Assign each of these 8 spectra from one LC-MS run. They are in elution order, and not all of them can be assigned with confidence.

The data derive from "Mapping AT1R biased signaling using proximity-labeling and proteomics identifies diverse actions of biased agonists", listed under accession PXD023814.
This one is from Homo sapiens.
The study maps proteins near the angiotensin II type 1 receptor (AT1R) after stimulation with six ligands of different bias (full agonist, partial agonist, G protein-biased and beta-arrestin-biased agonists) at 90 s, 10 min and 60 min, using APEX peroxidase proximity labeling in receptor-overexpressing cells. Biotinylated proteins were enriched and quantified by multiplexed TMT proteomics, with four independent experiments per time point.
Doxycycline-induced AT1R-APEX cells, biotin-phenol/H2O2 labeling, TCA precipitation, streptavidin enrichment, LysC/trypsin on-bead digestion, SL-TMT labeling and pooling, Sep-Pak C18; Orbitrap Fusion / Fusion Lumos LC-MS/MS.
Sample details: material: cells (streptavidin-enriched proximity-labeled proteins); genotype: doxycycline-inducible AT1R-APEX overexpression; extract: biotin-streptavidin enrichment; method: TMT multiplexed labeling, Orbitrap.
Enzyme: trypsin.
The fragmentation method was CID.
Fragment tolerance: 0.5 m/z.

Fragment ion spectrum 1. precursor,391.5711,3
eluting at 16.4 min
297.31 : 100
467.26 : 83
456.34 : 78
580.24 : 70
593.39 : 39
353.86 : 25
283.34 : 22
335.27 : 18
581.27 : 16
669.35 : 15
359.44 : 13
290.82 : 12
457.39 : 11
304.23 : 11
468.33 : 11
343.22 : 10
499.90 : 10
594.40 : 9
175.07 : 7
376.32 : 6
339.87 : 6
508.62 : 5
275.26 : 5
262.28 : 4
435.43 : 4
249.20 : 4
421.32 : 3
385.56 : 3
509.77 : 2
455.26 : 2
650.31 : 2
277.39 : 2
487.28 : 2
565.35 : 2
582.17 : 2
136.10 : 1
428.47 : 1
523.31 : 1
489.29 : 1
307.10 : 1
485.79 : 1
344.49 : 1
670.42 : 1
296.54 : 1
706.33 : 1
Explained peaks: 175.07 [y1] | 304.23 [y2] | 467.26 [y3] | 580.24 [y4] | 290.82 [y4²⁺] | 359.44 [y5²⁺] | 343.22 [b1] | 456.34 [b2] | 593.39 [b3] | 297.31 [b3²⁺] | 353.86 [b4²⁺] | 435.43 [b5²⁺] | 499.90 [b6²⁺] | 385.56 [precursor-H2O³⁺] | 457.39 [b2 M+1] | 468.33 [y3 M+1] | 581.27 [y4 M+1] | 594.40 [b3 M+1]
Best hit: (tmt)-ILHLYER
Probability: 0.99
Mods: a TMT 6/10/11-plex tag on the N-terminus; Chemical formula: C52[13C]4H90N13[15N]O13; Theoretical neutral mass: 1171.6916 Da; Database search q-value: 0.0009; Protein's organism: Homo sapiens

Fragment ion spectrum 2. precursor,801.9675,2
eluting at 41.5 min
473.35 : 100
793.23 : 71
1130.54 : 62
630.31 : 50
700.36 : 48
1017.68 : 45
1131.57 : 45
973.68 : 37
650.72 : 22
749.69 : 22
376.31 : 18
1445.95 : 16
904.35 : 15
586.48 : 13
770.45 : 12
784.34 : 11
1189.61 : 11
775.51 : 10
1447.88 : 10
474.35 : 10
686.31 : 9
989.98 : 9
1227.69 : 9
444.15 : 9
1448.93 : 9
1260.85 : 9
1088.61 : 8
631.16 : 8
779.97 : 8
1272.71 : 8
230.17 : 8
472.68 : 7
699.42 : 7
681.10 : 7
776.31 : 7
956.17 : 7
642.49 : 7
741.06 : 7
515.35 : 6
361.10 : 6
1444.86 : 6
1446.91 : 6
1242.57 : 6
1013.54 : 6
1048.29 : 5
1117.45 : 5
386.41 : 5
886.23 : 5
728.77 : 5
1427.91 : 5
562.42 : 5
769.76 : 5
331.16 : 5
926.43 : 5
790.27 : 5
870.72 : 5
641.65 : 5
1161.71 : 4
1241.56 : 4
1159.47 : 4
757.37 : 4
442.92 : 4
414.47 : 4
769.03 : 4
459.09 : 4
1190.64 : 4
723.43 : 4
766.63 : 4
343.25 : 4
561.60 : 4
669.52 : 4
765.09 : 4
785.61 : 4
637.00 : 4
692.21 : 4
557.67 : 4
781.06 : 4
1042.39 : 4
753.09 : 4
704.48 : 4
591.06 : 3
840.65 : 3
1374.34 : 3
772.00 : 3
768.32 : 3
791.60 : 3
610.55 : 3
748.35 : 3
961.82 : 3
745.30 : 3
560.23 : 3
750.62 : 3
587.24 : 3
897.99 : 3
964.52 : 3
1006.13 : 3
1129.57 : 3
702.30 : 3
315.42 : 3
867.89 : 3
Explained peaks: 376.31 [y1] | 473.35 [y2] | 586.48 [y3] | 699.42 [y4] | 973.68 [y6] | 1088.61 [y7] | 1272.71 [y9] | 331.16 [b1] | 444.15 [b2] | 515.35 [b3] | 630.31 [b4] | 790.27 [b5] | 904.35 [b6] | 1017.68 [b7] | 1130.54 [b8] | 1227.69 [b9] | 793.23 [precursor-H2O²⁺] | 474.35 [y2 M+1] | 631.16 [b4 M+1] | 1131.57 [b8 M+1]
Best hit: (tmt)-TLADC(cam)NLLPK(tmt)
Probability: 0.99
Mods: a TMT 6/10/11-plex tag on the N-terminus, carbamidomethylation on C5 and a TMT 6/10/11-plex tag on K10; Chemical formula: C65[13C]8H125N15[15N]2O20S; Theoretical neutral mass: 1601.9217 Da; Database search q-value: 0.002

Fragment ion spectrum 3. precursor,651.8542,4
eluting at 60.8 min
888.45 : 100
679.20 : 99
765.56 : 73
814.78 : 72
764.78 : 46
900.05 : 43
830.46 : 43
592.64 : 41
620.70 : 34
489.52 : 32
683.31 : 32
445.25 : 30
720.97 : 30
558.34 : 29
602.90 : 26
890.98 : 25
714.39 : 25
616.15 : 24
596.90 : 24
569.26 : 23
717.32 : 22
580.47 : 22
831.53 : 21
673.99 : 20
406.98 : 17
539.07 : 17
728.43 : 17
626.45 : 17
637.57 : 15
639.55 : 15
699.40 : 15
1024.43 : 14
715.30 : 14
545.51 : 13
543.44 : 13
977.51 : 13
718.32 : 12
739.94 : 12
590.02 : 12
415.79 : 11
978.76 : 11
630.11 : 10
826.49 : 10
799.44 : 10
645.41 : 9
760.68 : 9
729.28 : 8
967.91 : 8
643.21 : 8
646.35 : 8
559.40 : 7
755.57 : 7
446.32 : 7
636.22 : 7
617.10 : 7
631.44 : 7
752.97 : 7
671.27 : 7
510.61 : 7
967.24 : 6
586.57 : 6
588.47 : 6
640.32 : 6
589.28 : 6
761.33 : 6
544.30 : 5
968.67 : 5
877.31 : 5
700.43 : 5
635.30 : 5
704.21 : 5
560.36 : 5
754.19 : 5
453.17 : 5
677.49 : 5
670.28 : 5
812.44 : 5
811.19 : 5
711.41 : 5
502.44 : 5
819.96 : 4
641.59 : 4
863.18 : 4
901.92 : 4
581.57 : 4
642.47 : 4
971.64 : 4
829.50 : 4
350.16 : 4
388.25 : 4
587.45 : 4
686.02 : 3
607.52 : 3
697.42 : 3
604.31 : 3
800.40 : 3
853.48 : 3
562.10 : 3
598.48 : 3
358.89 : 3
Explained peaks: 388.25 [y3] | 445.25 [y4] | 558.34 [y5] | 728.43 [y7] | 799.44 [y8] | 679.20 [y13²⁺] | 714.39 [y14²⁺] | 764.78 [y15²⁺] | 814.78 [y16²⁺] | 888.45 [y17²⁺] | 592.64 [y17³⁺] | 717.32 [b5] | 830.46 [b6] | 977.51 [b7] | 967.91 [b17²⁺] | 711.41 [y7-NH3] | 812.44 [b6-H2O] | 630.11 [y18³⁺ or y12²⁺] | 446.32 [y4 M+1] | 559.40 [y5 M+1] | 718.32 [b5 M+1] | 729.28 [y7 M+1] | 800.40 [y8 M+1] | 831.53 [b6 M+1]
Best hit: (tmt)-ISGETIFVTAPHEATAGIIGVNR + a sodium ion in place of a proton (+21.982 Da) (site open)
Probability: 0.90
Protein's organism: Homo sapiens

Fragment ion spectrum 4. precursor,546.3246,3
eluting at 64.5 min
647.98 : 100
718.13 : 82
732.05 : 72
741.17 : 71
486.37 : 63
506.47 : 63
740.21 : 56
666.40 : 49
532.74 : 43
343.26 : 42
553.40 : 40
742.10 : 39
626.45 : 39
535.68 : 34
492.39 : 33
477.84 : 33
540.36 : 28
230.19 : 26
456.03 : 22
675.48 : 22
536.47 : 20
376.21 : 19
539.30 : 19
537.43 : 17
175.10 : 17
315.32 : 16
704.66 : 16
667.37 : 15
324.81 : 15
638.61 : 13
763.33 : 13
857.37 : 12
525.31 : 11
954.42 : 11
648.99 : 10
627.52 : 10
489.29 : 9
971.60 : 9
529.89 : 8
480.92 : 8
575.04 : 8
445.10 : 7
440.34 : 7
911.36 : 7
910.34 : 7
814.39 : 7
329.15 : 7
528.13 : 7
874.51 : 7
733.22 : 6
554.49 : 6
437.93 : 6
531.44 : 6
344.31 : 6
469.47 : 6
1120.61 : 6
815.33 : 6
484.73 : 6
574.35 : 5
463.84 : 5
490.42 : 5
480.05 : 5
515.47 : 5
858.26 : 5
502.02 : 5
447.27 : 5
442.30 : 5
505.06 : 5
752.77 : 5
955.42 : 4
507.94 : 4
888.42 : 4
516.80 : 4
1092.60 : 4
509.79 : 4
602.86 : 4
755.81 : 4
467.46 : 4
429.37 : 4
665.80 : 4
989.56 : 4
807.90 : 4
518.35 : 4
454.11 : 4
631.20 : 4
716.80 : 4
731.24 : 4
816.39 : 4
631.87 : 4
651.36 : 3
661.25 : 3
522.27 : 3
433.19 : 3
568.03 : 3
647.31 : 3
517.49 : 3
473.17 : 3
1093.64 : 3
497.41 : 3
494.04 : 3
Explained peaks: 175.10 [y1] | 442.30 [y4] | 539.30 [y5] | 626.45 [y6] | 874.51 [y8] | 971.60 [y9] | 486.37 [y9²⁺] | 647.98 [y12²⁺] | 343.26 [b1] | 440.34 [b2] | 553.40 [b3] | 506.47 [b7²⁺] | 675.48 [b11²⁺] | 732.05 [b12²⁺] | 522.27 [y5-NH3] | 857.37 [y8-NH3] | 954.42 [y9-NH3] | 315.32 [a1] | 525.31 [a3] | 666.40 [b4 or b11-H2O²⁺] | 540.36 [precursor-H2O³⁺] | 554.49 [b3 M+1] | 627.52 [y6 M+1] | 858.26 [y8-NH3 M+1] | 955.42 [y9-NH3 M+1]
Best hit: (tmt)-LPLLPPESPGPLR with a sodium ion in place of a proton (+21.982 Da); the site is not settled
Probability: 0.90
Protein's organism: Homo sapiens

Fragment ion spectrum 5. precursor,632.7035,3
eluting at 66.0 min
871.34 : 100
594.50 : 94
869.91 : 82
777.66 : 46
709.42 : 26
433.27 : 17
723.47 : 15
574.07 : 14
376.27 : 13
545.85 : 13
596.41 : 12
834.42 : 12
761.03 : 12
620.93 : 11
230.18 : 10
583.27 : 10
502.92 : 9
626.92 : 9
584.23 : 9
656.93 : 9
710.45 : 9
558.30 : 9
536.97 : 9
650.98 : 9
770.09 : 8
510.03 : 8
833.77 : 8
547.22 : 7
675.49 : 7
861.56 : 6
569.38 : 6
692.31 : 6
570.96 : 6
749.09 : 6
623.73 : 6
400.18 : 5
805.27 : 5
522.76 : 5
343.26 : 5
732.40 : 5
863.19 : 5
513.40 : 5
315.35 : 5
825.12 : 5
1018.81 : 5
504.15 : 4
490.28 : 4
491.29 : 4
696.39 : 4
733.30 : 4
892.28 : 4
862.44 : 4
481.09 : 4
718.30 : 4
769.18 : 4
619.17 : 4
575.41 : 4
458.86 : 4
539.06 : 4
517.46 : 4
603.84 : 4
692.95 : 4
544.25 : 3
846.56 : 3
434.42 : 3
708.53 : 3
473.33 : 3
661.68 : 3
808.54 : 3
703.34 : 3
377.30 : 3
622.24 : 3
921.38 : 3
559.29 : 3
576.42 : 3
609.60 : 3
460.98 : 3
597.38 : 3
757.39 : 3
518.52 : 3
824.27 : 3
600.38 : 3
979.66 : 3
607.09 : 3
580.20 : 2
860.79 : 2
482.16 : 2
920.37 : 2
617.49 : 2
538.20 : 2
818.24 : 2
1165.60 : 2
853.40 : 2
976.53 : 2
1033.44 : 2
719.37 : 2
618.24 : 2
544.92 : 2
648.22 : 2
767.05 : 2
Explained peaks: 376.27 [y1] | 433.27 [y2] | 596.41 [y3] | 709.42 [y4] | 544.25 [y7²⁺] | 656.93 [y9²⁺] | 777.66 [y12²⁺] | 343.26 [b1] | 400.18 [b2] | 513.40 [b3] | 594.50 [b9²⁺] | 650.98 [b10²⁺] | 761.03 [b12²⁺] | 723.47 [b11-H2O²⁺] | 626.92 [precursor-H2O³⁺] | 377.30 [y1 M+1] | 434.42 [y2 M+1] | 597.38 [y3 M+1] | 710.45 [y4 M+1]
Best hit: (tmt)-LGLAPQIQDLYGK(tmt) + a sodium ion in place of a proton (+21.982 Da) (site open)
Probability: 0.90
Protein's organism: Homo sapiens

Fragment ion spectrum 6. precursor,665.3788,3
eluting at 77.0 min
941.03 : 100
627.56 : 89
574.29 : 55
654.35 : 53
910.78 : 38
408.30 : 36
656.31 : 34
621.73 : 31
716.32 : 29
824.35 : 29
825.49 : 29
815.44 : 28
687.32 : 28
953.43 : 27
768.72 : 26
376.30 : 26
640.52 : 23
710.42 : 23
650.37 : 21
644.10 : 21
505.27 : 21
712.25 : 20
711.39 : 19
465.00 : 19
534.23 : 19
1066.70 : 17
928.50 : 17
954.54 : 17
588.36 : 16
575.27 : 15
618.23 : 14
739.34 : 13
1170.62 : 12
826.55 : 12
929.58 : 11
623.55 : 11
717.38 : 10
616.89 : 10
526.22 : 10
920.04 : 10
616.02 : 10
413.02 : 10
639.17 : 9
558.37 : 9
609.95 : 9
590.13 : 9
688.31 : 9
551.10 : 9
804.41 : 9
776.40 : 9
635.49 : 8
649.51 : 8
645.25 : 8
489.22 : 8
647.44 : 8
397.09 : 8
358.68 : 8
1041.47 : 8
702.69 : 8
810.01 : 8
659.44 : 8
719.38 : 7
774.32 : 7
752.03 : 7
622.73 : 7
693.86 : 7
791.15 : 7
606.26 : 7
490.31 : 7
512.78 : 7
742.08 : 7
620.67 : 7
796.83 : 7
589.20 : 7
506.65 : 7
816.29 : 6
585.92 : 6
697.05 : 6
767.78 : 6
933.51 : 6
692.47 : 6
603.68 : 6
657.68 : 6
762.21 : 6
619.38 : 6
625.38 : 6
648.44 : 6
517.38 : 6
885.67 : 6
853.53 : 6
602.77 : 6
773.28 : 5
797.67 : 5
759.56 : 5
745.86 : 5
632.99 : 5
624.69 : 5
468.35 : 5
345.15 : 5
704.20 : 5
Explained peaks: 574.29 [y5] | 687.32 [y6] | 824.35 [y7] | 953.43 [y8] | 534.23 [y9²⁺] | 489.22 [b3] | 588.36 [b4] | 716.32 [b5] | 815.44 [b6] | 408.30 [b6²⁺] | 928.50 [b7] | 1170.62 [b9] | 585.92 [b9²⁺] | 654.35 [b10²⁺] | 739.34 [b12²⁺] | 910.78 [b15²⁺] | 575.27 [y5 M+1] | 589.20 [b4 M+1] | 688.31 [y6 M+1] | 717.38 [b5 M+1] | 816.29 [b6 M+1] | 929.58 [b7 M+1] | 954.54 [y8 M+1]
Best hit: (tmt)-TSAVQVLIEHIGNLDR
Probability: 0.99
Mods: a TMT 6/10/11-plex tag on the N-terminus; Chemical formula: C84[13C]4H149N24[15N]O27; Theoretical neutral mass: 1993.1159 Da; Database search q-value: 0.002; Protein's organism: Homo sapiens

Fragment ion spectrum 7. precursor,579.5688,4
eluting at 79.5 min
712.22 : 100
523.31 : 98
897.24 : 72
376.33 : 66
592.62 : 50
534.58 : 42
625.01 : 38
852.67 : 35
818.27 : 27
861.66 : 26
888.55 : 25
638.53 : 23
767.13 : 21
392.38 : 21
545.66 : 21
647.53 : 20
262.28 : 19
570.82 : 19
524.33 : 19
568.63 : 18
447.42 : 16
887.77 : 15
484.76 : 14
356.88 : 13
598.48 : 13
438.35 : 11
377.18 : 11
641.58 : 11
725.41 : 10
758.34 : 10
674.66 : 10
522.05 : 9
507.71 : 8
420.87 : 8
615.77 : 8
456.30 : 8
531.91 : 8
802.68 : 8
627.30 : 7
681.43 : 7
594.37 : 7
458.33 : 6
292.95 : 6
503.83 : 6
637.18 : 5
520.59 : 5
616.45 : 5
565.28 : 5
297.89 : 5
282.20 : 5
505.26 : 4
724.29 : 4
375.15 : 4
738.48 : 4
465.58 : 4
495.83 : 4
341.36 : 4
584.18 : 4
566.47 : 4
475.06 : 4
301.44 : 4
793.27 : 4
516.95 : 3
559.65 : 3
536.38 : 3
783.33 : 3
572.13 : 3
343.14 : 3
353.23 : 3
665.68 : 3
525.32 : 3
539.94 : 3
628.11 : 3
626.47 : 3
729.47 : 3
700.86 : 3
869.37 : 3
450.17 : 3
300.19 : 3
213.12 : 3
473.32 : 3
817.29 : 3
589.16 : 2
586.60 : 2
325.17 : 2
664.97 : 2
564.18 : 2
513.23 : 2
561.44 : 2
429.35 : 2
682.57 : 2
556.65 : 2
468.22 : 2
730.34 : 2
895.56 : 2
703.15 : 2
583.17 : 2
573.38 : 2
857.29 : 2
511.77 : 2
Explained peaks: 376.33 [y1] | 523.31 [y2] | 262.28 [y2²⁺] | 594.37 [y3] | 681.43 [y4] | 818.27 [y5] | 625.01 [y8²⁺] | 674.66 [y9²⁺] | 767.13 [y11²⁺] | 343.14 [b1] | 456.30 [b2] | 584.18 [b3] | 712.22 [b4] | 783.33 [b5] | 534.58 [b8²⁺] | 861.66 [b13²⁺] | 897.24 [b14²⁺] | 438.35 [b2-H2O] | 852.67 [b13-H2O²⁺] | 377.18 [y1 M+1] | 524.33 [y2 M+1] | 682.57 [y4 M+1]
Best hit: (tmt)-IIQQAGQVWFPDSAFK(tmt) with a sodium ion in place of a proton (+21.982 Da); the site is not settled
Probability: 0.90
Protein's organism: Homo sapiens

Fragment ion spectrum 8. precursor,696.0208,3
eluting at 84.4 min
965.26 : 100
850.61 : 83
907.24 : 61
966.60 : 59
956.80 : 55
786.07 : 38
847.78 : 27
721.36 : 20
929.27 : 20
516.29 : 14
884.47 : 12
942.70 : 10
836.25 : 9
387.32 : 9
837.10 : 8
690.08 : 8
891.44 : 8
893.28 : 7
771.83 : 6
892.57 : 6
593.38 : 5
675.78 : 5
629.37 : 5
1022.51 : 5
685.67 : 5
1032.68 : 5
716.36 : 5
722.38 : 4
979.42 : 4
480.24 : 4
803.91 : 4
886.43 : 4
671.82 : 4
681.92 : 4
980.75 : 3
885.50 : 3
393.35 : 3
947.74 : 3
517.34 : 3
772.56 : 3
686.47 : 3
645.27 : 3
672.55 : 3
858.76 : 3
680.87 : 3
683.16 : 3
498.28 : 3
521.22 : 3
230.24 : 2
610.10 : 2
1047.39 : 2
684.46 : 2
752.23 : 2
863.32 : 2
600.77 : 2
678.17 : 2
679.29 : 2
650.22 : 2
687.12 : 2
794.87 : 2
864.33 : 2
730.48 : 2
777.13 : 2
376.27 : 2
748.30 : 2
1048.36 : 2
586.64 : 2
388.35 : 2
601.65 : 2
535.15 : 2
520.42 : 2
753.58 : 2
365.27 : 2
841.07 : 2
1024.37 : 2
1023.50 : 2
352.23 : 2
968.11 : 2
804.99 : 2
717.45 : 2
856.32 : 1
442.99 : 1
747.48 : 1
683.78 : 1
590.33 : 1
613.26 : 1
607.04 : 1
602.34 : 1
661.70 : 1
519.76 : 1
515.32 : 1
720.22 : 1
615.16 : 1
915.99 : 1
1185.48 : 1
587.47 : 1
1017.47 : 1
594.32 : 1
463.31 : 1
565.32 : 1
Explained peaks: -
Best hit: unidentified